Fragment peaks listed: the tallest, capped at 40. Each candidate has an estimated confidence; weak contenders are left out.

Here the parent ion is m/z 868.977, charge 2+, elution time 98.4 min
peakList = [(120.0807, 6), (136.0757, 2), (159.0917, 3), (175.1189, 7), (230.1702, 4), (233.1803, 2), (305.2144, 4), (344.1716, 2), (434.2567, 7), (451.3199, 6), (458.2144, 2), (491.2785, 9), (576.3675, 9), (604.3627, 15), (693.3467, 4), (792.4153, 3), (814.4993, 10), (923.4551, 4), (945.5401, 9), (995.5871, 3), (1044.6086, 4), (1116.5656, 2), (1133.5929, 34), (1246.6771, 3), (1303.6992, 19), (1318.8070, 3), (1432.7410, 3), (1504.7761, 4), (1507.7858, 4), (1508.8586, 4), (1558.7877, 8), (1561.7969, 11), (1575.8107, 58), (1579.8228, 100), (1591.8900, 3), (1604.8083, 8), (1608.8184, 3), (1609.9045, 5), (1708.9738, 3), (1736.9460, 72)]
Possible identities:
* [TMTpro]-EGLPLMVFANWR [high]
Modifications: a TMTpro tag on the N-terminus | Calculated mass: 1735.9404 Da | Bonds covered: 7 of 11 | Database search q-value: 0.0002 | From protein: Acetyl-CoA carboxylase 1 (Acaca, P11497) | Protein positions: 2035-2046 | Neutral mass: 1735.939 Da | Order not shown by the fragments: P4-L5, F8-W11
Assignments:
imm(F)	120.0807
imm(W)	159.0917
y1	175.1189
cleaved tag	305.2144
y2-NH3	344.1716
b1	434.2567
y3-NH3	458.2144
b2	491.2785
a3	576.3675
b3	604.3627
y5	693.3467
y6	792.4153
b5	814.4993
y7	923.4551
b6	945.5401
b7	1044.6086
y9-NH3	1116.5656
y9	1133.5929
y10	1246.6771
y11	1303.6992
precursor	1736.9460

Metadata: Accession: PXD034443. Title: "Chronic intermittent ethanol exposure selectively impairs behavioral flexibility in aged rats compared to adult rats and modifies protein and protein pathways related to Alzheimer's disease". organism=Rattus norvegicus. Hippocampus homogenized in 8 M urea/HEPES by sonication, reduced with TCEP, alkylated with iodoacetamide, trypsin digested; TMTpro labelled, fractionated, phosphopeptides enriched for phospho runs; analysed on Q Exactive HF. The proteins underwent trypsin digestion. Instrument for these spectra: Q Exactive HF.